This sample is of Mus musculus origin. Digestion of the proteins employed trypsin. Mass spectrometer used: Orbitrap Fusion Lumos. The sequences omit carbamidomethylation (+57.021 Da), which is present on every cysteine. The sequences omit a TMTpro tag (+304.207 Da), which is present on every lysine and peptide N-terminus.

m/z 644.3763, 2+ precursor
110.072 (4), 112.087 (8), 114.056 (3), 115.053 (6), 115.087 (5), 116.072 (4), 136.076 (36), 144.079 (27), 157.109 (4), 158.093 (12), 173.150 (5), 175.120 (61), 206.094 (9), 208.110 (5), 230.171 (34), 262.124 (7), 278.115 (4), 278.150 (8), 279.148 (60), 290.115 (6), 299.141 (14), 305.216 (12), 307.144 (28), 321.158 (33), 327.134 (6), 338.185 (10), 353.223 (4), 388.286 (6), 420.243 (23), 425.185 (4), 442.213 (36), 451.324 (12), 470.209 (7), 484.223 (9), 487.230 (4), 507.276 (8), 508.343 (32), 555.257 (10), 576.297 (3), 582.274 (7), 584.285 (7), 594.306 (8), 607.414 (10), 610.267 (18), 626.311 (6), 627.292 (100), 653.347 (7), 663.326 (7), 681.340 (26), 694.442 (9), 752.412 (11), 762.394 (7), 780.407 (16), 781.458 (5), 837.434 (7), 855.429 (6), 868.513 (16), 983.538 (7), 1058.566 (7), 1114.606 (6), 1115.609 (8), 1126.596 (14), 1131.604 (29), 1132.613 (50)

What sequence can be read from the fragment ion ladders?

The precursor's neutral mass is 1286.738 Da, given m/z 644.3763 and charge 2+.

y ions read from the C-terminal end; the starting point is water plus a proton (19.018):
y1 451.324: +432.306 = K(+304.21)
y2 508.343: +57.019 = G
y3 607.414: +99.071 = V
y4 694.442: +87.028 = S
y6 868.513: +174.071 = possibly S + S
The last y ion falls 419.23 short of MH+, which corresponds to D with the terminal +304.21

From the N-terminus, the b series, with one proton (1.007) as its origin:
b1 420.243: +419.236 = D with the terminal +304.21
b2 507.276: +87.033 = S
b3 594.306: +87.030 = S
b4 681.340: +87.034 = S
b5 780.407: +99.067 = V
b6 837.434: +57.027 = G
End of the b ladder to MH+ - H2O: 432.30 = K(+304.21)

Assigned peptide DSSSVGK, theoretical mass 1286.733 Da.

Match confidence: 99%
Fragment assignments:
| m/z | ion |
|---|---|
| 508.343 | y2 |
| 681.340 | b4 |
| 420.243 | b1 |
| 780.407 | b5 |
| 868.513 | y6 |
| 305.216 | whole tag |
| 451.324 | y1 |
| 752.412 | a5 |
| 607.414 | y3 |
| 694.442 | y4 |
| 594.306 | b3 |
| 507.276 | b2 |
| 762.394 | b5-H2O |
| 653.347 | a4 |
| 663.326 | b4-H2O |
| 837.434 | b6 |
| 576.297 | b3-H2O |